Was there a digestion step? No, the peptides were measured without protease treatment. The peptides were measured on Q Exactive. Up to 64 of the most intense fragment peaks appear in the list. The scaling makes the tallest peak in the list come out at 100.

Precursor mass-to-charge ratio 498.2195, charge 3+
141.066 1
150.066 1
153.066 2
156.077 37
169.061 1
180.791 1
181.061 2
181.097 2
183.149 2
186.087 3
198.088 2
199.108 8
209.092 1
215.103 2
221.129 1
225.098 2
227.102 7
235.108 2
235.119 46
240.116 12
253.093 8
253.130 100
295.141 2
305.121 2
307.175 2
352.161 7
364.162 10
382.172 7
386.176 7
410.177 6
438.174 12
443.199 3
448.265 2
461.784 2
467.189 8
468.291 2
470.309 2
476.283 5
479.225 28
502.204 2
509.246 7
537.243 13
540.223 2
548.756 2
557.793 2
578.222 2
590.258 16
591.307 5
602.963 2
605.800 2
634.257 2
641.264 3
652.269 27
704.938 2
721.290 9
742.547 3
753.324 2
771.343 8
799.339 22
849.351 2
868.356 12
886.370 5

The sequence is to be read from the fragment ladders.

At charge 3+, a precursor m/z of 498.2195 gives a neutral mass of 1491.637 Da.

y ladder, read from the C-terminal end, beginning with water plus a proton (19.018):
y1 156.077: +137.059 = H
y2 253.130: +97.053 = P
y3 382.172: +129.042 = E
y4 479.225: +97.053 = P
From the last y ion up to MH+: 1013.42 = a stretch of undetermined residues

Beginning at a proton (1.007), read the b ions from the N-terminus:
b2 186.087: +185.080 = a mass that would fit A + N, or G + Q
b4 438.174: +252.087 = a mass that would fit D + H
b5 537.243: +99.069 = V
b6 652.269: +115.026 = D
b7 799.339: +147.070 = F
b8 886.370: +87.031 = S

Between the cleavages of b 886.370 and y 479.225, by the precursor mass: 128.06 = Q

Result: <185.080><252.087>VDFSQPEPH, incomplete where a mass is shown.

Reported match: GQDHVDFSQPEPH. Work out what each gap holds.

185.080 = GQ (calculated 185.080)
252.087 = DH (calculated 252.086)
Peptide mass: 1491.638 Da (calculated).

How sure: 0.99
Labelled peaks: 253.130 y2, 235.119 y2-H2O, 156.077 y1, 479.225 y4, 652.269 b6, 799.339 b7, 590.258 y5-NH3, 537.243 b5, 868.356 b8-H2O, 240.116 y4++, 438.174 b4, 364.162 y3-H2O, 253.093 internal-DH, 467.189 internal-DHVD, 771.343 a7, 199.108 internal-PE-CO, 227.102 internal-PE, 352.161 internal-DHV, 382.172 y3, 509.246 a5, 410.177 a4, 886.370 b8, 186.087 b2, 634.257 b6-H2O, 225.098 internal-DH-CO, 295.141 y5-H2O++, 235.108 internal-FS, 215.103 internal-VD, 169.061 b2-NH3, 209.092 internal-PE-H2O